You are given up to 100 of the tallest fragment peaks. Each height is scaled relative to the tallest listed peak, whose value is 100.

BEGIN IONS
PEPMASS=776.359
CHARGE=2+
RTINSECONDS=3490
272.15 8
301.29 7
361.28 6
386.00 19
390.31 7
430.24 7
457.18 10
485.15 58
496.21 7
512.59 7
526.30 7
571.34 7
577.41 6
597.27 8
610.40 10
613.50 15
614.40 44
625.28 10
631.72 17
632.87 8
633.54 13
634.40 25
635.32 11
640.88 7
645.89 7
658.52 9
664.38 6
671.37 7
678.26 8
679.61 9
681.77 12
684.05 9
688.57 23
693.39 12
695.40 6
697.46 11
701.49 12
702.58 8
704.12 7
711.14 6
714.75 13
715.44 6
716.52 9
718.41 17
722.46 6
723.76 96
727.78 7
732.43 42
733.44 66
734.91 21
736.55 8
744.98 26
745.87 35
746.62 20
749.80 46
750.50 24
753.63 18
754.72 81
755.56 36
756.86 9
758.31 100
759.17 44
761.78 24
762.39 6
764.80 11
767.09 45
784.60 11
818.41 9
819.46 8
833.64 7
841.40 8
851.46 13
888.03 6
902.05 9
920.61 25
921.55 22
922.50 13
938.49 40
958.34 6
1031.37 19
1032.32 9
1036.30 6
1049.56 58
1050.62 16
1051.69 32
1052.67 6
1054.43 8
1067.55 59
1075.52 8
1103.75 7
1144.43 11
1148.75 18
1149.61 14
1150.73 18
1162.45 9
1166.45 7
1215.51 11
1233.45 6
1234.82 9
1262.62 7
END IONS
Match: [Carbamyl]-DLNVESTGDTSAATK
Confidence: probable
Backbone bonds with an ion: 10 of 14
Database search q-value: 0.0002
Residues the ladder does not order: N3-V4, D9-T10, A13-K15
Annotated peaks: {"272.15": "b2", "301.29": "y3-H2O", "390.31": "y4", "457.18": "a4", "485.15": "b4", "597.27": "b5-NH3", "614.40": "b5", "640.88": "y13²⁺", "693.39": "y7", "697.46": "y14²⁺", "701.49": "b6", "750.50": "y8", "767.09": "parent-H2O²⁺", "841.40": "b8-H2O", "851.46": "y9", "938.49": "y10", "1067.55": "y11", "1075.52": "b10", "1144.43": "b11-H2O", "1162.45": "b11", "1215.51": "b12-H2O", "1233.45": "b12", "1262.62": "y13-H2O"}

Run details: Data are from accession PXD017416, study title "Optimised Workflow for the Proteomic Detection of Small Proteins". The sample originates from Bacillus subtilis subsp. subtilis str. 168. Recorded for this sample: strain: 168 trp+; material: cells; extract: Lys-C digest; method: LTQ Orbitrap Elite, CID. The method of fragmentation was CID. Low-resolution MS/MS; allow 0.5 m/z on fragment masses.